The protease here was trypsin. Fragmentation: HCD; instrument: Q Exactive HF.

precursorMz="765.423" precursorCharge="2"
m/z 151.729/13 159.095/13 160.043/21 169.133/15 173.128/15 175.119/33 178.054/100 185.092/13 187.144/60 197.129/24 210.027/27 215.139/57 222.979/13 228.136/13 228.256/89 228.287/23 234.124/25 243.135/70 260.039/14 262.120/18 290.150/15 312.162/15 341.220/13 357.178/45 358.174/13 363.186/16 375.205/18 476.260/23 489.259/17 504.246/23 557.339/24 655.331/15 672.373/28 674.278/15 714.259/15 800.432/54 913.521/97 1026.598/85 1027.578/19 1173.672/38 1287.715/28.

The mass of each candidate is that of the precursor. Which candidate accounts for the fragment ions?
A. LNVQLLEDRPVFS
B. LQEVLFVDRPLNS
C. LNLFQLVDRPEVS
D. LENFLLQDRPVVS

Answer: D
Match counts for b and y ions: 1 for A, 1 for B, 2 for C and 10 for D.

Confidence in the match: 99%
Peak labels:
169.13 int. PV-CO
197.13 int. PV
215.14 a2+
234.12 int. NF-CO
243.14 b2+
262.12 int. NF
357.18 b3+
375.21 int. NFL
504.25 b4+
557.34 y5+
672.37 y6+
800.43 y7+
913.52 y8+
1026.60 y9+
1173.67 y10+
1287.72 y11+